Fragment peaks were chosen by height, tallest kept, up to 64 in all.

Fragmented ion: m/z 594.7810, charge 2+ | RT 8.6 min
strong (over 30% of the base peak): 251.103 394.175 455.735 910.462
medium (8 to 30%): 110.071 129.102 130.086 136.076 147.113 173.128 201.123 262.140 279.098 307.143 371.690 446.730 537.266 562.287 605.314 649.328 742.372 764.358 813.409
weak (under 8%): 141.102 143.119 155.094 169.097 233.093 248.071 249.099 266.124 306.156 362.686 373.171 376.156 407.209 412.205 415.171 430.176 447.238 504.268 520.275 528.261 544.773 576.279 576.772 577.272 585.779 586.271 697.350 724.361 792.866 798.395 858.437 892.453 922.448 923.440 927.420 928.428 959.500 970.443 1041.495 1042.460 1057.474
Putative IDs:
  DYPAHTLEDK - 0.99
Formula: C52H77N13O19
Monoisotopic mass: 1187.5459 Da
Explained intensity: 73%
Bonds covered: 8 of 9
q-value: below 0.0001
Precursor neutral mass: 1187.547 Da
Stretches of unproven order: L7-E8
Interpreted peaks: 455.735 y8++; 251.103 a2; 910.462 y8; 110.071 imm. H; 147.113 y1; 742.372 y6; 129.102 y1-H2O; 813.409 y7; 262.140 y2; 537.266 y9++; 371.690 y6++; 605.314 y5; 446.730 y8-H2O++; 136.076 imm. Y; 130.086 y1-NH3; 279.098 b2; 649.328 internal PAHTLE; 407.209 y7++; 169.097 internal PA; 928.428 b8 isotope; 927.420 b8; 586.271 parent-NH3++; 141.102 internal PA-CO; 504.268 y4; 892.453 y8-H2O; 585.779 parent-H2O++; 724.361 y6-H2O; 306.156 internal PAH; 362.686 y6-H2O++; 373.171 y3-H2O; 528.261 y9-H2O++
Apparently also in the isolation window: SLYNHISGDTSGDYKK/3 at m/z 595.62, with 201.123 b2; 697.350 y6; 798.395 y7; 970.443 y9; 1057.474 y10

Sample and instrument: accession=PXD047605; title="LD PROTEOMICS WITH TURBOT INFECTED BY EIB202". Organism(s): Scophthalmus maximus. Conditions of this sample: material: liver lipid droplets; time: 48 hours post-injection; treatment: PBS injection (control). Proteins were cut into peptides with trypsin. The instrument in this experiment was Q Exactive HF; ions were fragmented by HCD.